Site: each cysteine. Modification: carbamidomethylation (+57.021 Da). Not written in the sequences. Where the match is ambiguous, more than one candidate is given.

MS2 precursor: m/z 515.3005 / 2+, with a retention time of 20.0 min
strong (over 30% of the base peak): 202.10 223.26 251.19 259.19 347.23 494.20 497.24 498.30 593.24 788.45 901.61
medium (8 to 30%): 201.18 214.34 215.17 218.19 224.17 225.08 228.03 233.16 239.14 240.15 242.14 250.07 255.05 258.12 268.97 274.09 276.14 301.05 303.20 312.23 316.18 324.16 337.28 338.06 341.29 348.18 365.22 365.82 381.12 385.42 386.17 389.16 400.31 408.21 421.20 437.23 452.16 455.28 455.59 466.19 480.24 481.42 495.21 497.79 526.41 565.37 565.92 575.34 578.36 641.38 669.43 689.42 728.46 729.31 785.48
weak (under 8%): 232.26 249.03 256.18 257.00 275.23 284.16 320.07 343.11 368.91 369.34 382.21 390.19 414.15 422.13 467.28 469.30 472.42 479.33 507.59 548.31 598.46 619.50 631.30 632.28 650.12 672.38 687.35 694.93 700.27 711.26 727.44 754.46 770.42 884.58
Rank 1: KLVNADLEK [firm]
Modifications: none | Molecular formula: C45H80N12O15 | Theoretical neutral mass: 1028.5866 Da | Precursor error: -0.2 ppm | Precursor neutral mass: 1028.586 Da | Residues whose order the peaks leave open: E8-K9
Annotated peaks:
b2 242.14
y2-NH3 259.19
y2 276.14
b3 341.29
y3 389.16
b4 455.28
b5 526.41
y5 575.34
b6 641.38
y6-NH3 672.38
y6 689.42
b7 754.46
y7-H2O 770.42
y7 788.45
y8-NH3 884.58
y8 901.61

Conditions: The protein sample was treated with trypsin for digestion. MS/MS fragmentation: HCD. Fragment m/z values are accurate only to about 0.5.